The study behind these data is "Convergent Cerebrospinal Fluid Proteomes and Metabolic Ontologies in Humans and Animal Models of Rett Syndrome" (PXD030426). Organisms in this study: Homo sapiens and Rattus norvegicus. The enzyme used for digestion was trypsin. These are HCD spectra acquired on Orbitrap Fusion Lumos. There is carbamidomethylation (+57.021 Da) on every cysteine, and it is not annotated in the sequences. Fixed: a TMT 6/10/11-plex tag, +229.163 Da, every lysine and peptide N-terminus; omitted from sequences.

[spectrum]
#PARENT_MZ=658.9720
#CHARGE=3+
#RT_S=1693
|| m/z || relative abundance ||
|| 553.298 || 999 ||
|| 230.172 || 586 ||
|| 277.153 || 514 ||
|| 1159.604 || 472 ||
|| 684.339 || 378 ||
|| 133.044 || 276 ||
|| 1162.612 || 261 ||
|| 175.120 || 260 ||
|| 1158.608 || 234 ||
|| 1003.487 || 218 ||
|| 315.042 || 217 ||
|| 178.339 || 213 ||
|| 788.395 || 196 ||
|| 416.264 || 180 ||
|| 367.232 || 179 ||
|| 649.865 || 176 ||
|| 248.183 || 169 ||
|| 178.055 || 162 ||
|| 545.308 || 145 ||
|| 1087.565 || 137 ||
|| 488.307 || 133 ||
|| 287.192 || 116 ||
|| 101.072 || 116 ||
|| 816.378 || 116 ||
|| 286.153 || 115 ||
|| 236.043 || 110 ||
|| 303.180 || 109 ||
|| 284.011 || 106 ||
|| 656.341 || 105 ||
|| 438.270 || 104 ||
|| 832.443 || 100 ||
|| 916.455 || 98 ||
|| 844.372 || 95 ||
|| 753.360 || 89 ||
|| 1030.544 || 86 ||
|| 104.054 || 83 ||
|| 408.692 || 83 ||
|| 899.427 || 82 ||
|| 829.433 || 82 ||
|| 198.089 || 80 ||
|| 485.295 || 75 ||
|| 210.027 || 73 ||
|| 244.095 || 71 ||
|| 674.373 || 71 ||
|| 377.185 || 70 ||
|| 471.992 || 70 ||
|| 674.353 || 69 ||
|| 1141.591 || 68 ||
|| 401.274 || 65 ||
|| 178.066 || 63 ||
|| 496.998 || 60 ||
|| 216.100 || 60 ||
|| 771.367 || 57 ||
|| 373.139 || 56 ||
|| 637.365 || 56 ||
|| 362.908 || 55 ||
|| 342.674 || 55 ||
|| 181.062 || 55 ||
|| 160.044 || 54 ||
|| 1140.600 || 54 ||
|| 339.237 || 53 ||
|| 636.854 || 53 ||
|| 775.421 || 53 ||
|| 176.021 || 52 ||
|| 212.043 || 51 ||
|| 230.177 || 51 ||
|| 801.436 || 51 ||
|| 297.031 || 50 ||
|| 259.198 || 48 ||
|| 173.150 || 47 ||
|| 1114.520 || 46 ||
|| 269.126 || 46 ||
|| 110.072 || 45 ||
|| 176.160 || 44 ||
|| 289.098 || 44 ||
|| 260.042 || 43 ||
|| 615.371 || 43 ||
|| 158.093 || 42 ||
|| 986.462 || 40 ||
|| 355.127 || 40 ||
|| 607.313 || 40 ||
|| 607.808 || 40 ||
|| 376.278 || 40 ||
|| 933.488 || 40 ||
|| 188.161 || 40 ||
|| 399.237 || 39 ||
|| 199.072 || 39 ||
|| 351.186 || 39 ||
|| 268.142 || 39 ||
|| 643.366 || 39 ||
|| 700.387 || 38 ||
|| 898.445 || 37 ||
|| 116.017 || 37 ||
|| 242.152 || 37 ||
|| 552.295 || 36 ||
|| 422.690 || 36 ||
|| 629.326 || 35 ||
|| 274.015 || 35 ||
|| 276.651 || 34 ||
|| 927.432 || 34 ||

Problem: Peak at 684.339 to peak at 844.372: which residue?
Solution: With a residue mass of 160.031, cysteine (C) with carbamidomethylation matches the gap of 160.033.

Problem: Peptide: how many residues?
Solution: The peptide has 14 residues.

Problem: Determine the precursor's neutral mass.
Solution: In daltons, 1973.894, from (m/z − 1.00728) × 3.

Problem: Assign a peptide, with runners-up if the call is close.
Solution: HADMCQSQNEELQR (99%)

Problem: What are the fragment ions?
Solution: y1 = 175.120, y2 = 303.180, y3 = 416.264, y4 = 545.308, y5 = 674.353, y6 = 788.395, y7 = 916.455, y8 = 1003.487, b1 = 367.232, b2 = 438.270, b3 = 553.298, b3^2+ = 277.153, b4 = 684.339, b4^2+ = 342.674, b5 = 844.372, b5^2+ = 422.690, y1-NH3 = 158.093, y2-NH3 = 286.153, y3-NH3 = 399.237, y5-H2O = 656.341, y6-NH3 = 771.367, y7-H2O = 898.445, y7-NH3 = 899.427, y8-NH3 = 986.462, y9-NH3 = 1114.520, a1 = 339.237, a5 = 816.378, internal QS-H2O = 198.089, internal QS = 216.100, internal LQ = 242.152, internal NE = 244.095, internal CQ = 289.098, internal NEE-H2O = 355.127, internal NEE = 373.139, Q immonium = 101.072, M immonium = 104.054, H immonium = 110.072, C(cam) immonium = 133.044, cleaved tag = 230.172

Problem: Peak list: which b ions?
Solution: b1, b2, b3, b4 and b5.

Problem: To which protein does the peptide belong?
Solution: Afamin (AFM, P43652, Homo sapiens), residues 532 to 545.